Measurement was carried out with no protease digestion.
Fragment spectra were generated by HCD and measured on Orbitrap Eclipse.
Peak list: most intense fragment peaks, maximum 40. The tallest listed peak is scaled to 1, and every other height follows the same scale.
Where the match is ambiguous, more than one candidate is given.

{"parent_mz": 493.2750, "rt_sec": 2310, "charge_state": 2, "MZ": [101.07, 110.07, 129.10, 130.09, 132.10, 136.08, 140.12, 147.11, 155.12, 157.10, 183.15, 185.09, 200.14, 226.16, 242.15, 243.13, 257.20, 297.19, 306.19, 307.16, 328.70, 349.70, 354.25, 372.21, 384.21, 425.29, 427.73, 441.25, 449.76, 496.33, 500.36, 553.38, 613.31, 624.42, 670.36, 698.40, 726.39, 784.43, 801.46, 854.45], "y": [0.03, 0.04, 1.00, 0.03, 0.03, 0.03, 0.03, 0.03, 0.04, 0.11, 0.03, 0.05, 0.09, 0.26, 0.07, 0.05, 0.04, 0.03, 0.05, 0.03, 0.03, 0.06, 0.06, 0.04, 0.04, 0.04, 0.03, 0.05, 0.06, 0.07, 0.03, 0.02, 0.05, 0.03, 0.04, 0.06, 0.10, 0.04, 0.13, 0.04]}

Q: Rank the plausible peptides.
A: SPGSRQIQL [confident]

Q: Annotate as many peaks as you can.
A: y7 801.46, a2 157.10, b7 726.39, y2-18 242.15, a7 698.40, y8^2 449.76, b2 185.09, y8-17^2 441.25, y2-17 243.13, b6 613.31, y7-17 784.43, b8 854.45, b6^2 307.16, y1 132.10, immonium Q 101.07, b8^2 427.73

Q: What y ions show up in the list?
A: y1, y7 and y8.

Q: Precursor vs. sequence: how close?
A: Referenced to the computed m/z of 493.2749, the error is +0.2 ppm.

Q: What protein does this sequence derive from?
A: ETS domain-containing transcription factor ERF-like (ERFL, A0A1W2PQ73), residues 36 to 44 (shared; other genes: 3).